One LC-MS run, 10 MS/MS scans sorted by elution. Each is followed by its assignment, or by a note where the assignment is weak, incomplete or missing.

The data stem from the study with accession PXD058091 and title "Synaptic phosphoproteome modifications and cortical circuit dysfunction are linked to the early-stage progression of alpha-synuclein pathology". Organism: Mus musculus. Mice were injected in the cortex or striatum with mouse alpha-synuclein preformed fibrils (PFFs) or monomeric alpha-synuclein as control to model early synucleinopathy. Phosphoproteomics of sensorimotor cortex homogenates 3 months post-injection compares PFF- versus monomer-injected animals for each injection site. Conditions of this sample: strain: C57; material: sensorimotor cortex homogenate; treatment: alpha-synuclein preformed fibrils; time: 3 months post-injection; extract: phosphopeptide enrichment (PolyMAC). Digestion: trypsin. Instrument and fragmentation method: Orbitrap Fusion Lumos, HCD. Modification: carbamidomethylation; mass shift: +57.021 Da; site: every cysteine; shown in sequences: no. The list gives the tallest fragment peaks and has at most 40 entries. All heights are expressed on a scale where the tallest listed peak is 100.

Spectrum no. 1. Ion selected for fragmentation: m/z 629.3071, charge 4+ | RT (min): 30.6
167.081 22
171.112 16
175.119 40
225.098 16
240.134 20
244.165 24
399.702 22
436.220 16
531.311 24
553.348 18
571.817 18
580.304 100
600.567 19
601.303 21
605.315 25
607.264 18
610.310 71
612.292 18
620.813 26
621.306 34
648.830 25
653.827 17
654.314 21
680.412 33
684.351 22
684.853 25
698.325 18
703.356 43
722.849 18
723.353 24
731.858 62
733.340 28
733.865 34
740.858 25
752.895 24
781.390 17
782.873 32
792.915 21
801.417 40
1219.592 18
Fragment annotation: 680.41 is y6, 1219.59 is y11, 610.31 is y11(2+), 703.36 is y13(2+), 752.90 is y14(2+), 801.42 is y15(2+), 601.30 is y11-18(2+), 792.92 is y15-17(2+), 240.13 is b2-17
Possible identities: {"QKHSAPS(ph)PPVSVGSEEHPHSVLK": 0.45, "QKHS(ph)APSPPVSVGSEEHPHSVLK": 0.10}
These differ only in where the modification sits.

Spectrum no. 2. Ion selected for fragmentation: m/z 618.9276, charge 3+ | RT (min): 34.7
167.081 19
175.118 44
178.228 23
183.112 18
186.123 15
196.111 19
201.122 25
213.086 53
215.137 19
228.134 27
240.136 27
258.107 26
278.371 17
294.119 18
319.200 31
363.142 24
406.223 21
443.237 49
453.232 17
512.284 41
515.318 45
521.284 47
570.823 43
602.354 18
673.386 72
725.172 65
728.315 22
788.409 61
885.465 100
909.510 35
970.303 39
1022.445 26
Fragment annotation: 319.20 is y3, 515.32 is y5, 602.35 is y6, 673.39 is y7, 788.41 is y8, 885.47 is y9, 443.24 is y9(2+), 970.30 is b8, 201.12 is y2-17, 294.12 is b3-98, 725.17 is b6-18, 213.09 is int. PD, 228.13 is int. LN
Possible identities: {"S(ph)HSS(ph)PSLNPDASPVTAK": 0.65, "S(ph)HSSPS(ph)LNPDASPVTAK": 0.10, "SHS(ph)S(ph)PSLNPDASPVTAK": 0.10}
These differ only in where the modification sits.
Protein: PH and SEC7 domain-containing protein 3 (Psd3, Q2PFD7)

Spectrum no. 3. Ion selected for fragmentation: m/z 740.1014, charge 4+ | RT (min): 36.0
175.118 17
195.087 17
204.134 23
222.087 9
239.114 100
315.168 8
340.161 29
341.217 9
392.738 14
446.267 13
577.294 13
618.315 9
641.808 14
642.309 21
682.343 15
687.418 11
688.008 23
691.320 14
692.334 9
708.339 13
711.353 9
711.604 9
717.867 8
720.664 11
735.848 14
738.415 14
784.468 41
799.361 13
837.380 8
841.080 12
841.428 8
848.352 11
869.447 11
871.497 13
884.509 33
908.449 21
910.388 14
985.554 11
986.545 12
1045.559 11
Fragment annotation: 204.13 is y2, 884.51 is y8, 985.55 is y9, 738.42 is y13(2+), 239.11 is b2, 340.16 is b3, 315.17 is y3-18, 735.85 is prec-17(4+)
Possible identities: {"THTPS(ph)PTSPKSNS(ph)PQKHTPVLELEGK": 0.25, "THTPSPTS(ph)PKSNS(ph)PQKHTPVLELEGK": 0.20, "THTPS(ph)PTS(ph)PKSNSPQKHTPVLELEGK": 0.20, "THTPS(ph)PTSPKS(ph)NSPQKHTPVLELEGK": 0.05}
These differ only in where the modification sits.

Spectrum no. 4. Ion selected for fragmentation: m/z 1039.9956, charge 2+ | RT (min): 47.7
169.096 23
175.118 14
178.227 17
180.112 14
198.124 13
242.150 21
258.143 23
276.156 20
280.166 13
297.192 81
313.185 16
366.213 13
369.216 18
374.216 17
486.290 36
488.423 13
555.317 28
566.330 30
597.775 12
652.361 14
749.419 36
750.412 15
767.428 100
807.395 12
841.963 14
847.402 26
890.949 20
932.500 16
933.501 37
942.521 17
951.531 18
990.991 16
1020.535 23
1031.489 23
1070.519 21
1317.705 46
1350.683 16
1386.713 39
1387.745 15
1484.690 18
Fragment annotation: 276.16 is y2, 847.40 is y7, 1031.49 is y9, 369.22 is b4, 258.14 is y2-18, 555.32 is y5-98, 749.42 is y7-98, 1020.54 is y10-98, 1317.71 is y13-98, 890.95 is y17-98(2+), 280.17 is b3-18, 566.33 is b6-98, 750.41 is b8-98, 169.10 is int. PA, 297.19 is int. PAK
Possible identities: {"LSPAKS(ph)PSLSPSPPS(ph)PIEK": 0.90, "LSPAKS(ph)PSLSPS(ph)PPSPIEK": 0.05}
These differ only in where the modification sits.
PTMs: phosphorylation on S6 and phosphorylation on S15
Protein: Microtubule-associated protein 1B (Map1b, P14873)

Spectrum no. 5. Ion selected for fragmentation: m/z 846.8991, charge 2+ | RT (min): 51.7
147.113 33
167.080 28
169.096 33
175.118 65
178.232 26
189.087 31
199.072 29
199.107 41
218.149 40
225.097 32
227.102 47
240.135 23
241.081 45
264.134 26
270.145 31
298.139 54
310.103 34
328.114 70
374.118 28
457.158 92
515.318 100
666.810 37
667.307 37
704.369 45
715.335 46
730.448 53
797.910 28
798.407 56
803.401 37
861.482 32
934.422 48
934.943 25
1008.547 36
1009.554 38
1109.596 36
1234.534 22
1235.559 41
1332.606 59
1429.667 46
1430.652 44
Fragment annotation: 147.11 is y1, 218.15 is y2, 515.32 is y5, 730.45 is y7, 861.48 is y8, 1008.55 is y9, 1109.60 is y10, 189.09 is b2, 270.15 is b3-18, 797.91 is prec-98(2+), 1009.55 is y9 M+1
Possible identities: {"STVS(ph)ETFMSKPSIAK": 0.80, "S(ph)TVSETFMSKPSIAK": 0.10, "ST(ph)VSETFMSKPSIAK": 0.05}
These differ only in where the modification sits.
Protein: SLIT-ROBO Rho GTPase-activating protein 2 (Srgap2, Q91Z67)

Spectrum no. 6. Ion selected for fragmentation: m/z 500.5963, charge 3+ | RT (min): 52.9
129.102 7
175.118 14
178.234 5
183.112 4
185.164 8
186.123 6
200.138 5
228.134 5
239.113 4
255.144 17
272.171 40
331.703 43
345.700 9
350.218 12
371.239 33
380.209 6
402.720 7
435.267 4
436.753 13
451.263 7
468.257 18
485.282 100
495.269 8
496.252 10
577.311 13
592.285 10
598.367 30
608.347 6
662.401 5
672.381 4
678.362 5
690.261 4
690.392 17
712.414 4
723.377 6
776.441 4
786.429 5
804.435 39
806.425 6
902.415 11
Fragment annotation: 175.12 is y1, 272.17 is y2, 371.24 is y3, 186.12 is y3(2+), 485.28 is y4, 598.37 is y5, 712.41 is y6, 350.22 is b3, 451.26 is b4, 902.42 is b8, 255.14 is y2-17, 468.26 is y4-17, 577.31 is b6-98, 690.39 is b7-98, 345.70 is b7-98(2+), 804.44 is b8-98, 402.72 is b8-98(2+), 185.16 is a2, 200.14 is int. LN-28, 228.13 is int. LN, 239.11 is int. HT
Possible identities: {"LVHTGS(ph)LNINVPR": 0.90, "LVHT(ph)GSLNINVPR": 0.05}
These differ only in where the modification sits.
PTMs: phosphorylation on S6
Protein: 3',5'-cyclic-AMP phosphodiesterase 4A (Pde4a, O89084)

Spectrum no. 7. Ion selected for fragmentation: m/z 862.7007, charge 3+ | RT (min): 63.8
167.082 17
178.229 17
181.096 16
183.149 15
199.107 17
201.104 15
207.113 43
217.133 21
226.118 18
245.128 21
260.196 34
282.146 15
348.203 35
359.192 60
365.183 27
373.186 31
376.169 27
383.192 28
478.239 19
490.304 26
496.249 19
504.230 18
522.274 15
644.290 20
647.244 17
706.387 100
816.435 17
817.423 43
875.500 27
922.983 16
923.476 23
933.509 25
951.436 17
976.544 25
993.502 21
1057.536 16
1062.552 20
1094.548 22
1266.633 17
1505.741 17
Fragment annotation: 359.19 is y3, 496.25 is y4, 706.39 is y6, 933.51 is y8, 1062.55 is y9, 1266.63 is y11, 478.24 is y4-18, 816.44 is y7-18, 817.42 is y7-17, 207.11 is a2, 348.20 is int. PLH
Possible identities: {"YAPTTT(ph)PS(ph)PEDGFEVQPLHPDK": 0.50, "YAPTT(ph)TPS(ph)PEDGFEVQPLHPDK": 0.15, "YAPT(ph)TTPS(ph)PEDGFEVQPLHPDK": 0.10, "YAPTT(ph)T(ph)PSPEDGFEVQPLHPDK": 0.05}
These differ only in where the modification sits.

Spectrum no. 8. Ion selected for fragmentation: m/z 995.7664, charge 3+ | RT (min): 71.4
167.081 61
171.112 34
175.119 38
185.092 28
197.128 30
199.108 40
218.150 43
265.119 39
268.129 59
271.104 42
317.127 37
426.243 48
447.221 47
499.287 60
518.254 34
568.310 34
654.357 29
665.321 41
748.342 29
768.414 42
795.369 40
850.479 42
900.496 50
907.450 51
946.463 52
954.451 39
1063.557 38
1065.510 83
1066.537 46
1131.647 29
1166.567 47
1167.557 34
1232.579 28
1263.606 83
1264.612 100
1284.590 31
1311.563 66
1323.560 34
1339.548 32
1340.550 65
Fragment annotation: 218.15 is y2, 447.22 is y5, 518.25 is y6, 665.32 is y7, 907.45 is y9, 1065.51 is y11, 1166.57 is y12, 1263.61 is y13, 271.10 is b3-98, 1339.55 is b12-98, 1264.61 is y13 M+1
Possible identities: {"S(ph)NSFSDEREFSAPSTPTGTLEFAGGDAK": 0.50, "SNS(ph)FSDEREFSAPSTPTGTLEFAGGDAK": 0.20, "SNSFS(ph)DEREFSAPSTPTGTLEFAGGDAK": 0.10, "SNSFSDEREFS(ph)APSTPTGTLEFAGGDAK": 0.05}
These differ only in where the modification sits.
Protein: AHNAK nucleoprotein (Ahnak, E9Q616)

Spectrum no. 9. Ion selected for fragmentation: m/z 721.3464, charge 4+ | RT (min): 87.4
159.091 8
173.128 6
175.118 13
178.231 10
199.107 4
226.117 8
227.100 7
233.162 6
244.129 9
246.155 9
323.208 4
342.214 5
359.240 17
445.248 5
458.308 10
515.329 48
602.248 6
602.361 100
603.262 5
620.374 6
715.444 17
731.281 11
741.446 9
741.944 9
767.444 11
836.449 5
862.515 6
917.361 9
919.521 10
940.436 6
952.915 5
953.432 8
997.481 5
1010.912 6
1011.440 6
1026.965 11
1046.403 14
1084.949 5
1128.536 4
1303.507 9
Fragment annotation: 175.12 is y1, 246.16 is y2, 359.24 is y3, 458.31 is y4, 515.33 is y5, 602.36 is y6, 715.44 is y7, 862.52 is y8, 741.45 is y14(2+), 244.13 is b2, 731.28 is b6, 917.36 is b7, 1046.40 is b8, 342.21 is y3-17, 226.12 is b2-18, 227.10 is b2-17, 1303.51 is b11-98, 199.11 is int. PT, 323.21 is int. PPK, 620.37 is int. PPKPTV, 159.09 is immonium W, 741.94 is y14(2+) M+1
Possible identities: {"DKDDQEWESTS(ph)PPKPTVFISGVIAR": 0.70, "DKDDQEWES(ph)TSPPKPTVFISGVIAR": 0.15, "DKDDQEWEST(ph)SPPKPTVFISGVIAR": 0.10}
These differ only in where the modification sits.
Protein: Death-associated protein 1 (Dap, Q91XC8)

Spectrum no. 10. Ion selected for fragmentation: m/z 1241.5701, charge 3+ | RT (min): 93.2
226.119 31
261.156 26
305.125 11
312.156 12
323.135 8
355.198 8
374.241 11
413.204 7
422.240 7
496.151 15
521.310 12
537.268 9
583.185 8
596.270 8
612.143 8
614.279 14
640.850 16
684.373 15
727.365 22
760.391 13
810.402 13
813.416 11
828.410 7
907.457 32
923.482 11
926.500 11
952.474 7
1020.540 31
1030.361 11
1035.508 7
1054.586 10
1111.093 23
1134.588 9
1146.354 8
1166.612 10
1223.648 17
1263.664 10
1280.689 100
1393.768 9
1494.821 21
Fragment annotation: 261.16 is y2, 374.24 is y3, 521.31 is y4, 684.37 is y5, 813.42 is y6, 926.50 is y7, 1054.59 is y8, 1280.69 is y10, 640.85 is y10(2+), 1393.77 is y11, 1494.82 is y12, 1111.09 is y19(2+), 1223.65 is y21(2+), 1166.61 is y9-17, 1263.66 is y10-17, 612.14 is b5-17, 1146.35 is b10-17, 226.12 is int. PQ, 312.16 is int. PVD, 355.20 is int. PEK, 413.20 is int. PVDT, 422.24 is int. PQPV, 537.27 is int. PQPVD, 614.28 is int. PVDTSN, 760.39 is int. PEKLEY
Possible identities: {"QSS(ph)MDSEGNFNPQPVDTSNITIPEKLEYFINK": 0.35, "QS(ph)SMDSEGNFNPQPVDTSNITIPEKLEYFINK": 0.35, "QSSMDS(ph)EGNFNPQPVDTSNITIPEKLEYFINK": 0.15}
These differ only in where the modification sits.
Protein: Ryanodine receptor 2 (Ryr2, E9Q401)